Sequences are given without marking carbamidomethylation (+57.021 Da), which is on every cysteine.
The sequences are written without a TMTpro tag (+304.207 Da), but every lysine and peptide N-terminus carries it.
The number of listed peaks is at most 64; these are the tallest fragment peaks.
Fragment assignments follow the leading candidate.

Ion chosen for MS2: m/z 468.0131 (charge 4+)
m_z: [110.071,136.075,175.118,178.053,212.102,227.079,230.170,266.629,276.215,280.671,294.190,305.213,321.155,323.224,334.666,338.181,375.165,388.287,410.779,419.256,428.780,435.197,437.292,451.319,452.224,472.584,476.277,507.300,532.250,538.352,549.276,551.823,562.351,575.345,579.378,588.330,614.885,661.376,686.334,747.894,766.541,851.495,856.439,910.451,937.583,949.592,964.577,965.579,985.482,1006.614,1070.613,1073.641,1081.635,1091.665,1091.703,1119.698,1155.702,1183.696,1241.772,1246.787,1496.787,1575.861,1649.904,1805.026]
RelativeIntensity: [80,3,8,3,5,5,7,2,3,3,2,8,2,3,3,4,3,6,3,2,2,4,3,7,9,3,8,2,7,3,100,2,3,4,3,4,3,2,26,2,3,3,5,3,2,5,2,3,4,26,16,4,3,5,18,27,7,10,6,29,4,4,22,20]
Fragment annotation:
y1 +R: 175.12
y2 +Y: 338.18
y3 +N: 452.22
y4 +P: 549.28
y5 +H: 686.33
y7 +GI: 856.44
y8 +E: 985.48
b3++ +M[+15.9949]KE: 507.30
b4 +G: 1070.61
b5 +I: 1183.70
y2-NH3: 321.16
y3-NH3: 435.20
y4-NH3: 532.25
y4-NH3++: 266.63
b3-CH4SO: 949.59
b4-CH4SO: 1006.61
b5-CH4SO: 1119.70
a5: 1155.70
internal-PN: 212.10
internal-PNY: 375.17
internal-KE: 562.35
immonium H: 110.07
immonium Y: 136.08
intact tag: 305.21
Best candidate: M[+15.9949]KEGIHPNYR [confident]
PTMs: oxidation on M1
Formula: C70[13C]14H135N19[15N]4O22S
Monoisotopic mass: 1868.0224 Da
Mass error: +0.5 ppm
Order taken from the database: M1-K2

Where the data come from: Digestion: trypsin. Recorded on Orbitrap Exploris 480. Fragment peaks have been charge-reduced to 1+ wherever their charge could be determined.